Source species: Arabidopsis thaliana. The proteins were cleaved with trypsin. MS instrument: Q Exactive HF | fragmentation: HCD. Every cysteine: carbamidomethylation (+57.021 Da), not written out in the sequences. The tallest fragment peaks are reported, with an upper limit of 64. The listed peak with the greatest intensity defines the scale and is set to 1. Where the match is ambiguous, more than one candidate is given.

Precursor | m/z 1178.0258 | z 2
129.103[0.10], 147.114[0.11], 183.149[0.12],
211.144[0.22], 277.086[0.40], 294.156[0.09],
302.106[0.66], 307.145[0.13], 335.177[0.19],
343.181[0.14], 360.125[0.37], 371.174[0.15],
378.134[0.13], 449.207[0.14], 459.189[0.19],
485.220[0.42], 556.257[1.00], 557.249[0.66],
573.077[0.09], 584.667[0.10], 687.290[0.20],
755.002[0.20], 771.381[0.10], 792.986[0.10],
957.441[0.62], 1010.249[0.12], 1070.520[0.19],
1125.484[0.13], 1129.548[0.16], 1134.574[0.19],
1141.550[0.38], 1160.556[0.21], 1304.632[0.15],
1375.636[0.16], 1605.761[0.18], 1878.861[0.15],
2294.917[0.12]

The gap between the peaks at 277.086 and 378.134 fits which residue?
The observed gap, 101.048, agrees with the residue mass of threonine (T), 101.048.

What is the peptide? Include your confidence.
M[Oxidation]ETVGSETEAYAIADTISYCK - 99%

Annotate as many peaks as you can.
* 129.103 = y1-H2O+
* 147.114 = y1+
* 277.086 = b2+
* 307.145 = y2+
* 360.125 = b3-H2O+
* 378.134 = b3+
* 459.189 = b4-H2O+
* 557.249 = y4+
* 771.381 = y6+
* 957.441 = y8+
* 1070.520 = y9+
* 1141.550 = y10+
* 1304.632 = y11+
* 1375.636 = y12+
* 1605.761 = y14+
* 1878.861 = y17+

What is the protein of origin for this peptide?
ATP-dependent Clp protease proteolytic subunit-related protein 1, chloroplastic (CLPR1, Q9XJ35), residues 226 to 246 (other genes whose proteins hold it: 1).